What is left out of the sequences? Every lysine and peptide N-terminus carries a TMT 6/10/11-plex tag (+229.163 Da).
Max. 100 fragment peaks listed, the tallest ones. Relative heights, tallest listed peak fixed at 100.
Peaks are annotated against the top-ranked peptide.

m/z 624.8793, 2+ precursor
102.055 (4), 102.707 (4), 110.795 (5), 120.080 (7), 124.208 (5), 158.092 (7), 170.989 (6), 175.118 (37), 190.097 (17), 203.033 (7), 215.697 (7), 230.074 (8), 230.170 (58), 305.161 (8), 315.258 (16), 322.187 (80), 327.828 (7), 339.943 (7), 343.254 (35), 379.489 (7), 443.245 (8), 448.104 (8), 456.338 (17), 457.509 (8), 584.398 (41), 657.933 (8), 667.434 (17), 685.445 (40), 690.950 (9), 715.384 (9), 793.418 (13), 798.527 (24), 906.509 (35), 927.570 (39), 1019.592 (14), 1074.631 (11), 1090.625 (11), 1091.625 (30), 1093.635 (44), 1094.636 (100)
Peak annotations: y1 +R = 175.12 | y2 +F = 322.19 | y6 = 793.42 | y7 +L = 906.51 | b1 +L = 343.25 | b2 +L = 456.34 | b3 +Q = 584.40 | b4 +T = 685.45 | b5 +L = 798.53 | b6 +E = 927.57 | b7 +F = 1074.63 | y1-NH3 = 158.09 | y2-NH3 = 305.16 | b4-H2O = 667.43 | a1 = 315.26 | Imm-E = 102.06 | Imm-F = 120.08 | intact tag = 230.17
Best match: LLQTLEFR (99%)
Formula: C55[13C]4H98N13[15N]O15; Mass error: -0.0 ppm; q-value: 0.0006; Residues whose order the peaks leave open: none

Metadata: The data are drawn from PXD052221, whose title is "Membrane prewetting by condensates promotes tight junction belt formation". Species: Canis lupus familiaris. The sample: strain: MDCK-II. Protease used: trypsin. Recorded on Orbitrap Fusion Lumos.